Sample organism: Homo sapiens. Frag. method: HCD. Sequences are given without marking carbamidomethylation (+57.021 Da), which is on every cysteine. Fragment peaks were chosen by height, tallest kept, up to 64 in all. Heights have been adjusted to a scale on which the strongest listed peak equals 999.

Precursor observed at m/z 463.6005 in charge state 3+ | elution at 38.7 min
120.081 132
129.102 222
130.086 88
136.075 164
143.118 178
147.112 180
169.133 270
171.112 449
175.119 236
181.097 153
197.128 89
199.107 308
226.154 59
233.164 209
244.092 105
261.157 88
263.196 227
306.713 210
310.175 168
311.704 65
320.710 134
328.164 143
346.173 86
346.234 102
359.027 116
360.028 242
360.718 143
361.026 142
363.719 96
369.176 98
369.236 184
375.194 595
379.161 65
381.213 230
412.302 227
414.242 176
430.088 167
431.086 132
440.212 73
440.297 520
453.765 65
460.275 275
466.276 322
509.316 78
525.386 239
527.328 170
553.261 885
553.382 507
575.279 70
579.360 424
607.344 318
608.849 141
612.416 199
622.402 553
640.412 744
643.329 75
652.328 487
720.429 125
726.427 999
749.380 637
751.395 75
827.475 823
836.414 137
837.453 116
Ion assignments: 147.112 -> y1 +K | 310.175 -> y2 +Y | 381.213 -> y3 +A | 553.261 -> y5 +GD | 652.328 -> y6 +V | 749.380 -> y7 +P | 375.194 -> y7++ | 836.414 -> y8 +S | 369.236 -> b7++ | 129.102 -> y1-H2O | 130.086 -> y1-NH3 | 311.704 -> b6-H2O++ | 720.429 -> b7-NH3 | 360.718 -> b7-NH3++ | 244.092 -> int(GDA) | 369.176 -> int(PVGD) | 440.212 -> int(PVGDA) | 136.075 -> Y immonium
Hits:
1) [Acetyl]-VKGIISPVGDAYK [90%]
Modifications: acetylation on the N-terminus
Calculated mass: 1387.7711 Da
Precursor mass error: +6.2 ppm
Explained intensity: 29%
From protein: Nicotinamide/nicotinic acid mononucleotide adenylyltransferase 1 (NMNAT1, Q9HAN9)
Position in protein: 44-56
Taxon: Homo sapiens
Residues whose order the peaks leave open: V1-I5, G9-D10